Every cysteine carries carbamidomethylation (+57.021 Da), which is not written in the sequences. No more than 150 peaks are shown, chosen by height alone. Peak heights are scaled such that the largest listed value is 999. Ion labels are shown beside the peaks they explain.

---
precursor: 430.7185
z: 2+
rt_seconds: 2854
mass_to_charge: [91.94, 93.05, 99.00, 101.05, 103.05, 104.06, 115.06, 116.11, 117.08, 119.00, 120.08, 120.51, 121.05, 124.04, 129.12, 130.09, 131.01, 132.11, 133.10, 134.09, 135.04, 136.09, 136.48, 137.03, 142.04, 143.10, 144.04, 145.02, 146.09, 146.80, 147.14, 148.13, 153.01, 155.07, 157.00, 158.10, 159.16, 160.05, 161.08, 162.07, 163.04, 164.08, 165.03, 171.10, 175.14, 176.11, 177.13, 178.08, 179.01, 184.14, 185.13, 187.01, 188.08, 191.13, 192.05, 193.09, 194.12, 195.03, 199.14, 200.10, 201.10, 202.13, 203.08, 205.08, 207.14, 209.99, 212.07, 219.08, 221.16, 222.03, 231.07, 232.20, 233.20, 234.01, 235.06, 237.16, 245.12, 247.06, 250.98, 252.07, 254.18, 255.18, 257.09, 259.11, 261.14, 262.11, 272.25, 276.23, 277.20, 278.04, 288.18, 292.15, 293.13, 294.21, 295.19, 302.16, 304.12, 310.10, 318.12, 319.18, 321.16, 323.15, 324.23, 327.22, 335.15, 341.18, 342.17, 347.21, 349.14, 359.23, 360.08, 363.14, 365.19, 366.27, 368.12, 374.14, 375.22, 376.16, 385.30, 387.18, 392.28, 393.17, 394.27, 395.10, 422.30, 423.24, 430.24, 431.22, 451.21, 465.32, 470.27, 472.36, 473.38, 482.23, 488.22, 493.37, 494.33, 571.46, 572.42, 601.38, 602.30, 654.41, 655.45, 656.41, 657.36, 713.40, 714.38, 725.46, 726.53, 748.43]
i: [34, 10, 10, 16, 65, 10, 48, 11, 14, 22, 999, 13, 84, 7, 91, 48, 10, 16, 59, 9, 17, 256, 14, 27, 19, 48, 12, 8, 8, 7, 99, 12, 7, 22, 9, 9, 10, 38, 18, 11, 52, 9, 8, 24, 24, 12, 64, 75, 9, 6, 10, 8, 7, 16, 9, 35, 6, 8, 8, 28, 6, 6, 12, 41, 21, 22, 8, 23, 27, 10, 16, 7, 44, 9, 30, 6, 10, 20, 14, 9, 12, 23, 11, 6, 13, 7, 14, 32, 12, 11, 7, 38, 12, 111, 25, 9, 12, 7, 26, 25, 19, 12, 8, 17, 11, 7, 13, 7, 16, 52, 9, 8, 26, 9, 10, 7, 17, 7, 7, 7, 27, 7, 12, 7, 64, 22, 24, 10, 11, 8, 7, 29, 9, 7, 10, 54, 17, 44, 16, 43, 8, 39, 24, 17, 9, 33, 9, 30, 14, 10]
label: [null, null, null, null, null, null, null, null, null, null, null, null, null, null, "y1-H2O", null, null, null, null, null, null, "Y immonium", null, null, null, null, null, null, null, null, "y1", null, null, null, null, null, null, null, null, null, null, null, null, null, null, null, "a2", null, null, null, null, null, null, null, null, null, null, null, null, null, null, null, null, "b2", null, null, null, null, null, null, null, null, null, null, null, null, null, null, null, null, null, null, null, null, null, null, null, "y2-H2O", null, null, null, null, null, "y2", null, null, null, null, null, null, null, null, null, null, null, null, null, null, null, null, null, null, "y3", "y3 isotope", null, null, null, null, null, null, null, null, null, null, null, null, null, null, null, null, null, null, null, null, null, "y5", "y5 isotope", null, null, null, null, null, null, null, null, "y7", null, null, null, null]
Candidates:
#1 FGYAGAFK 0.99
Modifications: none; Theoretical neutral mass: 859.4228 Da; Share of listed intensity explained: 19%; Cleavages seen: 6 of 7; Measured neutral mass: 859.422 Da; Order not fixed by the main ion series: A4-G5

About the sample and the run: Proteins were proteolysed with trypsin. Note that fragmentation was by HCD. Fragment masses are of low resolution, good to about 0.5 m/z.